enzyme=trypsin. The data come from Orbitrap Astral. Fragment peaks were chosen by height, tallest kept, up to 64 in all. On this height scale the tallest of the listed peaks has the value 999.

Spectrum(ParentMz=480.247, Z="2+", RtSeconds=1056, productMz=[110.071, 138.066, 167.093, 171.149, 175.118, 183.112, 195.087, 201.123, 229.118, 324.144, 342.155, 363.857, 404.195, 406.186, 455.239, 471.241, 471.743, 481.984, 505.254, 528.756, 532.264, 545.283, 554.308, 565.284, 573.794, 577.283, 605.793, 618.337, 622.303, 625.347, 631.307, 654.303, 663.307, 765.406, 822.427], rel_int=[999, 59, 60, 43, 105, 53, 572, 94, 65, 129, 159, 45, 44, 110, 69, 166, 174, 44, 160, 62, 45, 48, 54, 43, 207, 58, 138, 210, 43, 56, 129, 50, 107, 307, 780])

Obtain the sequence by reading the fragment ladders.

The uncharged mass of the precursor at m/z 480.247 (2+) is 958.479 Da.

y series, read from the C-terminus, starting from water plus a proton (19.018):
y1 175.118: +156.100 = R
y3 406.186: +231.068 = a gap that fits A + C(+57.02) (order open)
y4 505.254: +99.068 = V
y5 618.337: +113.083 = L/I
y6 765.406: +147.069 = F
y7 822.427: +57.021 = G
Final y -> MH+: 137.06 = H

b-ion ladder, read starting at the N-terminus, from a single proton (1.007):
b2 195.087: +194.080 = a gap that fits G + H (order open)
b3 342.155: +147.068 = F
b4 455.239: +113.084 = L/I
b5 554.308: +99.069 = V
b6 625.347: +71.039 = A
From the last b ion to the whole peptide (MH+, less water): 316.13 = a gap that fits C(+57.02) + R (order open)

The complement of y 175.118 lies 160.03 from b 625.347: C(+57.02)

Match: HGFLVAC(cam)R, calculated mass 958.481 Da. Note that the steps do not separate L from I.

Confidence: 99%
Explained peaks: 110.071 (imm. H), 167.093 (a2), 175.118 (y1), 195.087 (b2), 324.144 (b3-H2O), 342.155 (b3), 406.186 (y3), 455.239 (b4), 471.241 (prec-H2O(2+)), 471.743 (prec-H2O(2+) 13C), 505.254 (y4), 554.308 (b5), 618.337 (y5), 625.347 (b6), 765.406 (y6), 822.427 (y7)